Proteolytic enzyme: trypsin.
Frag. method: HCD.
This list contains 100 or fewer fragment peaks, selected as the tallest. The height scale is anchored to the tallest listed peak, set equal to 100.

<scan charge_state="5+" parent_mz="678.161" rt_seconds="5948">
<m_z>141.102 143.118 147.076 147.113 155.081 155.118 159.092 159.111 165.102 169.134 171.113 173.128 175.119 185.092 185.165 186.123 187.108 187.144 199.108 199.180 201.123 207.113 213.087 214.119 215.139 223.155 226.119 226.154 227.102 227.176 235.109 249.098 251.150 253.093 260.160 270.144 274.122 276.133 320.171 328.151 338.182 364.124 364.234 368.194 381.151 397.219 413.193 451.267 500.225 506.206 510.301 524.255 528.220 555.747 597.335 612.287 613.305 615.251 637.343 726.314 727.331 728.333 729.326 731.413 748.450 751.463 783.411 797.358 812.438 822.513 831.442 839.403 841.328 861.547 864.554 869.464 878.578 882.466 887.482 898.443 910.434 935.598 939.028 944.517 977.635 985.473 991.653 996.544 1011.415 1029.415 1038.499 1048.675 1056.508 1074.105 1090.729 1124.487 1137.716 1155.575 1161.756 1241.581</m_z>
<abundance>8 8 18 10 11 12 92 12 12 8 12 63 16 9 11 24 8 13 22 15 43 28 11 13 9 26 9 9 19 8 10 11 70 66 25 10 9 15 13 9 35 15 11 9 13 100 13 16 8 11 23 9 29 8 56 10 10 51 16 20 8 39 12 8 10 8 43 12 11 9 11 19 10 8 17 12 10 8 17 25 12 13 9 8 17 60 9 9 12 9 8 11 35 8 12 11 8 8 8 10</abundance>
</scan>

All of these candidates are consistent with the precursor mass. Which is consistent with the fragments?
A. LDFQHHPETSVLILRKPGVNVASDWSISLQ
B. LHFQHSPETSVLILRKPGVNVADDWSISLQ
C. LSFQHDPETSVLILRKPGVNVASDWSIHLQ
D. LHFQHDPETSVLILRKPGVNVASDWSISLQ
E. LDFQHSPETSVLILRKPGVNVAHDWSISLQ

Answer: C

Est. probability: 0.99
Annotation:
  147.076 y1
  260.160 y2
  397.219 y3
  510.301 y4
  597.335 y5
  783.411 y6
  898.443 y7
  985.473 y8
  1056.508 y9
  1155.575 y10
  201.123 b2
  613.305 b5
  728.333 b6
  413.193 b7²⁺
  1241.581 b11
  1038.499 y9-H2O
  1124.487 b10-H2O
  612.287 b11-H2O²⁺
  173.128 a2
  320.171 internal SIH-H2O
  328.151 internal PET
  338.182 internal SIH
  364.234 internal IHL
  368.194 internal PGVN
  381.151 internal QHD
  451.267 internal SIHL
  500.225 internal SFQH
  528.220 internal FQHD
  159.092 imm W